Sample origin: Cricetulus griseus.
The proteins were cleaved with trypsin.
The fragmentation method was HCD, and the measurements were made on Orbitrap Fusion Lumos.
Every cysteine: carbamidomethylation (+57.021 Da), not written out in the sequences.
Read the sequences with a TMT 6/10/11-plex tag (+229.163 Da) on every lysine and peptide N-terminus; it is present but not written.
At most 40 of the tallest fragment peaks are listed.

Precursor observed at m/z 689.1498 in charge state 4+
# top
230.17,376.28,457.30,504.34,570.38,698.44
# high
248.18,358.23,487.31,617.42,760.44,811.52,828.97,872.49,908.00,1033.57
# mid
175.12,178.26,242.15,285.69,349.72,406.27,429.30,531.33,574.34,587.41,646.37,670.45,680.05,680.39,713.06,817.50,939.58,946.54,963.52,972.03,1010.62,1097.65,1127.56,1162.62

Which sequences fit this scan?
QVLQLQASHKESEEALQK
Conf.: 0.99

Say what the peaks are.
{"230.17": "cleaved tag", "242.15": "int(LQ)", "358.23": "b_1", "376.28": "y_1", "429.30": "a_2", "457.30": "b_2", "487.31": "y_2-NH3", "504.34": "y_2", "531.33": "b_10^3+", "570.38": "b_3", "574.34": "b_11^3+", "617.42": "y_3", "646.37": "b_13^3+", "670.45": "y_4-H2O", "698.44": "b_4", "713.06": "b_15^3+", "760.44": "y_9^2+", "811.52": "b_5", "817.50": "y_5", "828.97": "y_10^2+", "872.49": "y_11^2+", "908.00": "y_12^2+", "939.58": "b_6", "946.54": "y_6", "963.52": "y_13-NH3^2+", "972.03": "y_13^2+", "1010.62": "b_7", "1033.57": "y_7", "1097.65": "b_8", "1162.62": "y_8"}

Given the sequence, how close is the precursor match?
Calculated m/z 689.1496 implies an error of +0.3 ppm.

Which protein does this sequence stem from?
Ribosome-binding protein 1 (I79_001876, G3GVX1), residues 962 to 979; the same sequence is also encoded elsewhere (other genes: 2).

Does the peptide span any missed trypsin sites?
The number of missed sites is 1: after K10.

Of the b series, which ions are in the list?
b1, b2, b3, b4, b5, b6, b7, b8, b10, b11, b13 and b15.